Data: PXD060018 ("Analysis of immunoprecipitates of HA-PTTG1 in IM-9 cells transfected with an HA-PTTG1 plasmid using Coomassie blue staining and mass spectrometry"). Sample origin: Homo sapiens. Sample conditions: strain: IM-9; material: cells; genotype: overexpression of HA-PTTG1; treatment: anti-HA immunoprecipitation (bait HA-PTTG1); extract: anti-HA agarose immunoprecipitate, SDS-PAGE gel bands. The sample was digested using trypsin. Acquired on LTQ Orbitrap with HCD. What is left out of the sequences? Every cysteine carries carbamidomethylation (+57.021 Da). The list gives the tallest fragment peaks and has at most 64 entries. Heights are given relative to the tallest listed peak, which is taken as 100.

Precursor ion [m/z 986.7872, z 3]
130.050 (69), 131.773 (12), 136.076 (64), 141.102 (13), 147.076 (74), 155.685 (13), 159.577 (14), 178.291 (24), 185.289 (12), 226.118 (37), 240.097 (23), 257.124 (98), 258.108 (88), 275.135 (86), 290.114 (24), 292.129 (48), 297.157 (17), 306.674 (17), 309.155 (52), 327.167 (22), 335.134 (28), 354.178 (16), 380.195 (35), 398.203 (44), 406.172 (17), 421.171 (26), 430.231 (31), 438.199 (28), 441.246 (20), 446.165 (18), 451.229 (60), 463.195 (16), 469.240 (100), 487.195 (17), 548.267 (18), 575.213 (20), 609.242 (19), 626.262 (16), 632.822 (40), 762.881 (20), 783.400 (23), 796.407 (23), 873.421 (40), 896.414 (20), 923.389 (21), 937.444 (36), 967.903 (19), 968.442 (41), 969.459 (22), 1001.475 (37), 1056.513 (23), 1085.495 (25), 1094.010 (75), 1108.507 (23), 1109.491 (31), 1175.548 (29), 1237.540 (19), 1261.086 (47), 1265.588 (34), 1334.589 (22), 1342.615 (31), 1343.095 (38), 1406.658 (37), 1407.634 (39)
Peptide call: APQTAPSAQQQRPYGYEQGQYGNYQQ (very likely)
Modified residues: none
Error: +2.3 ppm
From protein: Calcium-responsive transactivator (SS18L1, O75177)
Position in protein: 371-396
Measured neutral mass: 2957.340 Da
Identified fragments: 147.076 (y1), 275.135 (y2), 438.199 (y3), 297.157 (b3), 398.203 (b4), 469.240 (b5), 632.822 (b12++), 762.881 (b14++), 937.444 (b17++), 1001.475 (b18++), 1094.010 (b20++), 1175.548 (b21++), 1261.086 (b23++), 1342.615 (b24++), 130.050 (y1-NH3), 257.124 (y2-H2O), 258.108 (y2-NH3), 421.171 (y3-NH3), 1109.491 (y18-NH3++), 380.195 (b4-H2O), 451.229 (b5-H2O), 1085.495 (b20-NH3++), 141.102 (a2), 441.246 (a5), 226.118 (int. PQ), 292.129 (int. QY), 309.155 (int. PQT-H2O), 327.167 (int. PQT), 335.134 (int. YGN), 406.172 (int. NYQ), 463.195 (int. QYGN), 136.076 (imm(Y))